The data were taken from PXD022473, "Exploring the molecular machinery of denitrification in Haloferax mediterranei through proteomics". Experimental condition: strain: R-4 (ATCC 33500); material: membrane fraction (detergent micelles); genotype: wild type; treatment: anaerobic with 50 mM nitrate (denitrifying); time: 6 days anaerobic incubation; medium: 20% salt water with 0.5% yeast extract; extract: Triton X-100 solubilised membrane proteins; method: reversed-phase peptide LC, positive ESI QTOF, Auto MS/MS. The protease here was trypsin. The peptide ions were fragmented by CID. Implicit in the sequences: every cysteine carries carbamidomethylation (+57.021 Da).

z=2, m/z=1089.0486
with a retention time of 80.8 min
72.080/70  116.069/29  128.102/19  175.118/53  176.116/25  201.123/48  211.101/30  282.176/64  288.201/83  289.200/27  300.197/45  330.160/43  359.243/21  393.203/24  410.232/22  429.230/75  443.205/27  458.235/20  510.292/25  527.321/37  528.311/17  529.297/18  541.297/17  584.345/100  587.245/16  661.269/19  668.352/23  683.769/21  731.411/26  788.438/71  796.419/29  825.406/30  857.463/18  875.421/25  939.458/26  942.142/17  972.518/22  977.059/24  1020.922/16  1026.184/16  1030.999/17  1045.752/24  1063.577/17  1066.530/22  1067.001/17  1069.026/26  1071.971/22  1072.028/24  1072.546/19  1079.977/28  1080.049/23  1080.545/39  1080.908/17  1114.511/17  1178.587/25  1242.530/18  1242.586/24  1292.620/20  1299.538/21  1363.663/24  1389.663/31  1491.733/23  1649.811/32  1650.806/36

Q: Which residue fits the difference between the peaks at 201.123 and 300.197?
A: The spacing of 99.074 matches valine (V), whose residue mass is 99.068.

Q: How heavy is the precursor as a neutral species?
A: 2176.083 Da, i.e. (m/z − 1.00728) × 2.

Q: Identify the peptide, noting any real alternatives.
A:
- VTVEVGTQANDGAFGFGPAAIR, probability 0.99

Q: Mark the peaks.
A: {"V immonium": 72.080, "y1": 175.118, "b2": 201.123, "b3-H2O": 282.176, "y2": 288.201, "b3": 300.197, "y3": 359.243, "b4": 429.230, "b5-H2O": 510.292, "y5": 527.321, "b5": 528.311, "y6": 584.345, "b7-H2O": 668.352, "y7": 731.411, "y8": 788.438, "b8-H2O": 796.419, "y17^2+": 825.406, "y19^2+": 939.458, "y21-NH3^2+": 1030.999, "y11": 1063.577, "precursor-H2O^2+": 1080.049, "precursor-NH3^2+": 1080.545, "y12": 1178.587, "b13": 1242.586, "y13": 1292.620, "y14": 1363.663, "b14": 1389.663, "y15": 1491.733, "y17": 1649.811, "b17": 1650.806}